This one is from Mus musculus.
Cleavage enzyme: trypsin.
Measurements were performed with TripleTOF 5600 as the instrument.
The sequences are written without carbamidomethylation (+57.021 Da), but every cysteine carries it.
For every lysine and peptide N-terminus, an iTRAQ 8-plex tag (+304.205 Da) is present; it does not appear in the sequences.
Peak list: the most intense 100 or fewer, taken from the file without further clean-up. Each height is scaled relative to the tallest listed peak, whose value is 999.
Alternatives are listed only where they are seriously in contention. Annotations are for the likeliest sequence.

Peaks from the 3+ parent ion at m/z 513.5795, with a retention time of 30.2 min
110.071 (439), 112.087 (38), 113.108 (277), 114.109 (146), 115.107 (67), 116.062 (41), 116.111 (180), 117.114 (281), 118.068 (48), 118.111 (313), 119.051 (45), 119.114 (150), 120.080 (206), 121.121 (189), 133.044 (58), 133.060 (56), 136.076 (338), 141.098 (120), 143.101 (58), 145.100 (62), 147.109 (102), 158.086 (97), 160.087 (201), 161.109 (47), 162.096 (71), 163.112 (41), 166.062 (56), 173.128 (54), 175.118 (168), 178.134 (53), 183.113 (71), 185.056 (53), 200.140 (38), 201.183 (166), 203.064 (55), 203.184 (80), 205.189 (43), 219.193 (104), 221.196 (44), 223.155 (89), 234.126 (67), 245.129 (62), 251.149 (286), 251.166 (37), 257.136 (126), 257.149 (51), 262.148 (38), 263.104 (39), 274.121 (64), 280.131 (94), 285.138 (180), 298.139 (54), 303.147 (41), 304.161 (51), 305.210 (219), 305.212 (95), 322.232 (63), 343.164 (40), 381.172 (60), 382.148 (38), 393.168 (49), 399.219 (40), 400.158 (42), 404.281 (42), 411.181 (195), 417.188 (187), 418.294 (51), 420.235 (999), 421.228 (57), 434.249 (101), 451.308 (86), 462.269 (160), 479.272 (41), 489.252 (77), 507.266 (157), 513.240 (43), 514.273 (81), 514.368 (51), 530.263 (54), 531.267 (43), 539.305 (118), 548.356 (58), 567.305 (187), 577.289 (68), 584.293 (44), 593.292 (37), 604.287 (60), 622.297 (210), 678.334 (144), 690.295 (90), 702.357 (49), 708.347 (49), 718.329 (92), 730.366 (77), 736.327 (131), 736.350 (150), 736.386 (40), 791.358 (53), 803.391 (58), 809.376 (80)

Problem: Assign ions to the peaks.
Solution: [(112.087, "imm R-NH3"), (113.108, "reporter"), (114.109, "reporter"), (115.107, "reporter"), (116.111, "reporter"), (117.114, "reporter"), (118.111, "reporter"), (119.114, "reporter"), (121.121, "reporter"), (136.076, "imm Y"), (175.118, "y1"), (262.148, "y2"), (305.210, "whole tag"), (420.235, "b1"), (462.269, "y4"), (539.305, "a2"), (567.305, "b2"), (577.289, "y5"), (678.334, "y6"), (730.366, "b3"), (791.358, "y7-H2O"), (809.376, "y7")]

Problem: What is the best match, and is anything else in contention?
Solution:
1. DFYMTDSISR (confidence 90%)

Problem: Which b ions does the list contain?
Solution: b1, b2 and b3.

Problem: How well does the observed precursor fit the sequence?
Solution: Calc. m/z 513.5869, error -14.5 ppm.

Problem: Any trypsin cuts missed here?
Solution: Zero.

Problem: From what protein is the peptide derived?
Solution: NADH-ubiquinone oxidoreductase 75 kDa subunit, mitochondrial (Ndufs1, Q91VD9), residues 693 to 702.